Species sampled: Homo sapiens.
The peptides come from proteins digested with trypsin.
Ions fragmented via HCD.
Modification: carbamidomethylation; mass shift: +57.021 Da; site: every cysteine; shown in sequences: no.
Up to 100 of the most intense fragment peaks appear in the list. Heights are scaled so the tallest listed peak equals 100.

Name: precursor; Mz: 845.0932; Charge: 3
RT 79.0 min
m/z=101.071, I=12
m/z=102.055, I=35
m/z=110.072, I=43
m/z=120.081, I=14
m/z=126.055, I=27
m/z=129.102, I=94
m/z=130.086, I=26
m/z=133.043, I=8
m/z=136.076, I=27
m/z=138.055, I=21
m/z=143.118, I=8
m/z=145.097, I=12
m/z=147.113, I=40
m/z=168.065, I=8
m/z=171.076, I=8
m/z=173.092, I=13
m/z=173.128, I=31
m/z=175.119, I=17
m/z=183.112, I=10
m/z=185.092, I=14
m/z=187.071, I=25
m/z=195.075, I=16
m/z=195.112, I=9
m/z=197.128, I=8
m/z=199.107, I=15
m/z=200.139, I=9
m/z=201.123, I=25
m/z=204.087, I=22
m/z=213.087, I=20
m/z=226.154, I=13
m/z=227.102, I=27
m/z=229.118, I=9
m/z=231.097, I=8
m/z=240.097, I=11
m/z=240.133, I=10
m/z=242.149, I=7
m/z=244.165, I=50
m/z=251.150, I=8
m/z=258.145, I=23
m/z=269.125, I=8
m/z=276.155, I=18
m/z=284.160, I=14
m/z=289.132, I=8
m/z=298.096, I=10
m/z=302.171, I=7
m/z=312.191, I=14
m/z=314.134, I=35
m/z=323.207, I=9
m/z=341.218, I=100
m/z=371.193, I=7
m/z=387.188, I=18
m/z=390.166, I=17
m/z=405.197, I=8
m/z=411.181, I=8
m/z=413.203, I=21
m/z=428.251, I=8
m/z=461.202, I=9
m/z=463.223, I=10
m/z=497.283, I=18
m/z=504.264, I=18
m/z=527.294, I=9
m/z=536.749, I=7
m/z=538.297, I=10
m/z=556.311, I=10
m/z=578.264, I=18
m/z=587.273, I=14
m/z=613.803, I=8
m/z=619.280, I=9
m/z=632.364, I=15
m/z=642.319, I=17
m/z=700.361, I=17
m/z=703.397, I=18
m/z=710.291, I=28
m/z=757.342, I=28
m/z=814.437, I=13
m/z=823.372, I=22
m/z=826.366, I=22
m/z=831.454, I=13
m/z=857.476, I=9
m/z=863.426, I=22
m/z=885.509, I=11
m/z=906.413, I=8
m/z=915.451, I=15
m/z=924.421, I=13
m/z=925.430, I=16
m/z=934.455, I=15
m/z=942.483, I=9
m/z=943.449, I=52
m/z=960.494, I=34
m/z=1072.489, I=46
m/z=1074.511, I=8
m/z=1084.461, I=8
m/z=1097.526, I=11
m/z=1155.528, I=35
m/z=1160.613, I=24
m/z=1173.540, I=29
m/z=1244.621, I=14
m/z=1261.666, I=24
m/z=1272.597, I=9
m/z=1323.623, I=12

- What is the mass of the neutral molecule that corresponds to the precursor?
  From (m/z − 1.00728) × 3 we get 2532.258 Da.

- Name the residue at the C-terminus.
  Lysine (K).

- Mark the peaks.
  147.113: y1+; 276.155: y2+; 405.197: y3+; 504.264: y4+; 632.364: y5+; 703.397: y6+; 831.454: y7+; 960.494: y8+; 1160.613: y10+; 1261.666: y11+; 527.294: b4+; 642.319: b5+; 757.342: b6+; 943.449: b8+; 1072.489: b9+; 536.749: b9++; 1173.540: b10+; 587.273: b10++; 1272.597: b11+; 129.102: y1-H2O+; 130.086: y1-NH3+; 258.145: y2-H2O+; 387.188: y3-H2O+; 814.437: y7-NH3+; 942.483: y8-H2O+; 1244.621: y11-NH3+; 269.125: b2-NH3+; 826.366: b7-H2O+; 925.430: b8-H2O+; 463.223: b8-H2O++; 1155.528: b10-H2O+; 578.264: b10-H2O++; 102.055: a1+; 915.451: a8+; 284.160: internal-TVT-H2O; 302.171: internal-TVT; 371.193: internal-IEQ; 428.251: internal-AKVE; 101.071: imm. Q

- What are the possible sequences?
  ERLQDDSVETVTSIEQAKVEEK (confidence 0.99)

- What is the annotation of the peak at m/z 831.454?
  The m/z 831.454 peak is y7+, meaning the last 7 residues (QAKVEEK), charge 1+.